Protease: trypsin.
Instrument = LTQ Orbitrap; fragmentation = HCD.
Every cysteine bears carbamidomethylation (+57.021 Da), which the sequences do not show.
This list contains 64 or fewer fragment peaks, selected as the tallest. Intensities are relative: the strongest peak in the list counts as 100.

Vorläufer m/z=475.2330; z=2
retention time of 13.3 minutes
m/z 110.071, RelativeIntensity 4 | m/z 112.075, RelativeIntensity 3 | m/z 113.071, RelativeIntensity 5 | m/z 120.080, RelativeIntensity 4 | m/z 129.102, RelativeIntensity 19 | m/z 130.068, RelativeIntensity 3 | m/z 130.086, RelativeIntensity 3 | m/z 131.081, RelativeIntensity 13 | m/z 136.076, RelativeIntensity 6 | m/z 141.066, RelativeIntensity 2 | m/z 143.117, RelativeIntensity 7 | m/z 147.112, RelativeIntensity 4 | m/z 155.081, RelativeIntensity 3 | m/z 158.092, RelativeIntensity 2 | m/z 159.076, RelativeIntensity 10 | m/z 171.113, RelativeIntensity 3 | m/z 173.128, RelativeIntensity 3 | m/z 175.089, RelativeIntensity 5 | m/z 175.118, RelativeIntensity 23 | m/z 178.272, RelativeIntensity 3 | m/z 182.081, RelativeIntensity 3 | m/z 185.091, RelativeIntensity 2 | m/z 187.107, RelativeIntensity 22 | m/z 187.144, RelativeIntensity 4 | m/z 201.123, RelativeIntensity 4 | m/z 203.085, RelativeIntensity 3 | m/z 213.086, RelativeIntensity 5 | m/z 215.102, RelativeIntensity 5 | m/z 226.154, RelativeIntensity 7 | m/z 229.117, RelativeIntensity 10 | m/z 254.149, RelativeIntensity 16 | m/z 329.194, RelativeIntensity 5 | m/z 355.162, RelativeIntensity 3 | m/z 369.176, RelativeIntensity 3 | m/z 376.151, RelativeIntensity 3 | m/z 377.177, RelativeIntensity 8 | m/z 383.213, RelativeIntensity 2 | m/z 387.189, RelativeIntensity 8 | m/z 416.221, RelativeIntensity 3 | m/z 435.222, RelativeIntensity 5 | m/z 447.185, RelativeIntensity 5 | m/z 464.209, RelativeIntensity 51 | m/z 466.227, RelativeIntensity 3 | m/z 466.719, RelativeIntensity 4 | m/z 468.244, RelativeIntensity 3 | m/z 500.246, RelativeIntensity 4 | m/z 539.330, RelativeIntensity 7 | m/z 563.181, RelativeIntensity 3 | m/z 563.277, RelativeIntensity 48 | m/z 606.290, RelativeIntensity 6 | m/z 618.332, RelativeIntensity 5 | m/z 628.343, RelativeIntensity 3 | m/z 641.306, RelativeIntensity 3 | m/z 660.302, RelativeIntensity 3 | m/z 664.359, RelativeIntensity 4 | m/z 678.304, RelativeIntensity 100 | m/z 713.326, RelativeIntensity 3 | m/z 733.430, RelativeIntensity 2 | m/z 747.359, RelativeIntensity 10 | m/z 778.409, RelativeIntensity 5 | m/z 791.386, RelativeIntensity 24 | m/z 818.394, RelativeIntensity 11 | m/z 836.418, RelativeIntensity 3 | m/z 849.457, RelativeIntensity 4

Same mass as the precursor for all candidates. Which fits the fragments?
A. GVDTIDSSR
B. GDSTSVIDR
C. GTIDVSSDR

Pick C, GTIDVSSDR.

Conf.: confident
Annotation:
a2+: 131.081
b2-H2O+: 141.066
y1-NH3+: 158.092
b2+: 159.076
y1+: 175.118
int. VS: 187.107
int. ID-CO: 201.123
int. DV: 215.102
int. ID: 229.117
b3-H2O+: 254.149
b4-H2O+: 369.176
y3+: 377.177
b4+: 387.189
y4-NH3+: 447.185
y4+: 464.209
precursor-H2O++: 466.227
precursor-NH3++: 466.719
b5-H2O+: 468.244
y5+: 563.277
y6+: 678.304
y7+: 791.386